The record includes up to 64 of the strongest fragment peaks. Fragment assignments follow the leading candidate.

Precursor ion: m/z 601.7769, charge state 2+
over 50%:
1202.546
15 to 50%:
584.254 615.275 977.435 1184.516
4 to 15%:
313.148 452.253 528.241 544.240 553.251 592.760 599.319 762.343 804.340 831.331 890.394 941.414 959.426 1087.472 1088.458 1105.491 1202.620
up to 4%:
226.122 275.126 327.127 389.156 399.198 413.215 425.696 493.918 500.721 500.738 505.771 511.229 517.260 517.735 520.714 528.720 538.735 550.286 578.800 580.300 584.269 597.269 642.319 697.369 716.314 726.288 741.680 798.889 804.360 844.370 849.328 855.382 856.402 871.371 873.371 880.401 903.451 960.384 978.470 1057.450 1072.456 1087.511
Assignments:
226.122 → b2
313.148 → b3
399.198 → y3
528.241 → y4
528.720 → b9(2+)
544.240 → y9-18(2+)
553.251 → y9(2+)
597.269 → y5-18
615.275 → y5
762.343 → y6
804.360 → b7
873.371 → y7-17
890.394 → y7
941.414 → b8
959.426 → y8-18
977.435 → y8
1087.472 → y9-18
1088.458 → y9-17
1105.491 → y9
1202.546 → p
Sequence: PQSQFSEHDK
Reliability: 99%
PTMs: none
Mass error: +2.4 ppm
Explained intensity: 58%
Bonds covered: 9 of 9
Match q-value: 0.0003
Specificity: one end was not made by the enzyme

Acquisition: organism=Mus musculus. The sample: material: bone marrow myeloma cells; treatment: immunoprecipitation with anti-YBX1 antibody; extract: YBX1 immunoprecipitate, in-gel trypsin digest. Enzyme: trypsin. Acquisition details: instrument Q Exactive HF, fragmentation CID.